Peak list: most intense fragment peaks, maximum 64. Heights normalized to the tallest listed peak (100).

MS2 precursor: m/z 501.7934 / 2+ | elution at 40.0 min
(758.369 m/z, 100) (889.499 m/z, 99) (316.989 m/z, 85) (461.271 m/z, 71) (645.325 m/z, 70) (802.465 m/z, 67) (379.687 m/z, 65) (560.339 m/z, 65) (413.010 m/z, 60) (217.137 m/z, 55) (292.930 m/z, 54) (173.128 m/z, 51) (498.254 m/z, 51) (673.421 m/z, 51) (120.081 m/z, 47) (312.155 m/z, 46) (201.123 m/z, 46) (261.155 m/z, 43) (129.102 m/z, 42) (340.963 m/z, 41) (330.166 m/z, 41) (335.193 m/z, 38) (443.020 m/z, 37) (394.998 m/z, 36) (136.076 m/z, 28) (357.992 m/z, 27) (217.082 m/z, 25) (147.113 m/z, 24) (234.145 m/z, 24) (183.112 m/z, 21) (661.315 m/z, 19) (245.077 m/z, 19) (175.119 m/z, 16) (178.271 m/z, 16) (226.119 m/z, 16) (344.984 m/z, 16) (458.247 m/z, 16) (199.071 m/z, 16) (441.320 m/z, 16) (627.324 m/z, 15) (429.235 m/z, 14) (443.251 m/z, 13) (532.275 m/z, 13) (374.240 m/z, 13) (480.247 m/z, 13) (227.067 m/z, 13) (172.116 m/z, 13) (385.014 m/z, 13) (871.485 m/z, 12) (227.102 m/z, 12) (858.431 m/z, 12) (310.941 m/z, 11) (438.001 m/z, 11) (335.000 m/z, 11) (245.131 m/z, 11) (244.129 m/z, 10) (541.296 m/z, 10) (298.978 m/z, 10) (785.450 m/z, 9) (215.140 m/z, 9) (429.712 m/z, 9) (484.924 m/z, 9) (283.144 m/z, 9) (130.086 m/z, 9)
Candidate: LSELVSINK
Certainty: confident
Other contenders: nothing close
PTMs: none; Precursor mass error: -3.5 ppm; Bonds covered: 8 of 8; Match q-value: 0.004; Organism: Mus musculus; Termini: one end was not made by the enzyme; Order taken from the database: none
Marked peaks:
889.499 y8+
461.271 y4+
802.465 y7+
560.339 y5+
173.128 a2+
673.421 y6+
312.155 b3-H2O+
201.123 b2+
261.155 y2+
129.102 y1-H2O+
330.166 b3+
147.113 y1+
183.112 b2-H2O+
429.235 int(SELV)
443.251 b4+
374.240 y3+
871.485 y8-H2O+
244.129 y2-NH3+
130.086 y1-NH3+

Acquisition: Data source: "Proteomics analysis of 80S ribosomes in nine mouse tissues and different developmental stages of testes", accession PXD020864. The sample was prepared from Mus musculus. The sample: material: kidney; time: adult; extract: 80S ribosome (monosome) proteins. Proteins were subjected to digestion with trypsin. Spectra were acquired by HCD fragmentation; the instrument was Orbitrap Fusion Lumos.